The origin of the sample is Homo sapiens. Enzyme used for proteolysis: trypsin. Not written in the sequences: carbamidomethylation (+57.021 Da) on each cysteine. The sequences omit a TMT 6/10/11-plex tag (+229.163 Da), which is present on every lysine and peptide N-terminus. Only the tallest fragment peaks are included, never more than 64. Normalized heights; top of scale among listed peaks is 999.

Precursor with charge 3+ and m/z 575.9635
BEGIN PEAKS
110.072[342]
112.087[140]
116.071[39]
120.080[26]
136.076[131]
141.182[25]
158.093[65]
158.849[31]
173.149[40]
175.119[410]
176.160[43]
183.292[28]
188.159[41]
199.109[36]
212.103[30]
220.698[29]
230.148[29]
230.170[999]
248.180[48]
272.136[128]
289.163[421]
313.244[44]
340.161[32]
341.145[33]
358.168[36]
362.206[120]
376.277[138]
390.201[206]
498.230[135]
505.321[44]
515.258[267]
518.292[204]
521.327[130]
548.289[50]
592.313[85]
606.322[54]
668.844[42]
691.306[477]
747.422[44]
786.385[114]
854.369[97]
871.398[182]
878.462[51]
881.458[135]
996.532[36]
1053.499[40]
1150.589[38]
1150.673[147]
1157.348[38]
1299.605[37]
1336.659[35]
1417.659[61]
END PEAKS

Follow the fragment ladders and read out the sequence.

Precursor m/z = 575.9635, charge = 3+, neutral mass = 1724.869 Da.

y ladder as read from the C-terminus, with water plus a proton (19.018) as the base:
y1 175.119: +156.101 = R
y2 289.163: +114.044 = N
y4 515.258: +226.095 = possibly E + P
y(n) 1150.589: +635.331 = an unresolved gap
Intact peptide (MH+) less the final y ion: 575.29 = possibly C(+57.02) + W, after taking off the terminal +229.16

Start at 1.007 (a proton) and follow the b series from the N-terminus:
b1 390.201: +389.194 = C(+57.02) with the terminal +229.16
b3 691.306: +301.105 = possibly D + W
b4 854.369: +163.063 = Y

Given the precursor mass, the b ion at 390.201 and the y ion at 1150.589 break bonds that are 186.09 apart: W
Given the precursor mass, the b ion at 691.306 and the y ion at 1150.589 break bonds that are 115.01 apart: D
Given the precursor mass, the b ion at 854.369 and the y ion at 515.258 break bonds that are 357.26 apart: K(+229.16)

Sequence with mass gaps: CWDYK<gap 226.095>NR.

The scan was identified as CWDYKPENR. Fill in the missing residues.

226.095 Da is PE, whose residues add up to 226.095.
The peptide's calculated mass is 1724.871 Da.

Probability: 99%
Marked peaks:
* 112.087 = imm(R-NH3)
* 136.076 = imm(Y)
* 158.093 = y1-NH3
* 175.119 = y1
* 230.170 = tag ion
* 272.136 = y2-NH3
* 289.163 = y2
* 341.145 = internal PEN
* 362.206 = a1
* 390.201 = b1
* 498.230 = y4-NH3
* 515.258 = y4
* 518.292 = y6^2+
* 521.327 = internal YK
* 548.289 = a2
* 606.322 = b5^2+
* 668.844 = y8^2+
* 691.306 = b3
* 747.422 = internal YKPE
* 854.369 = b4
* 1150.589 = y7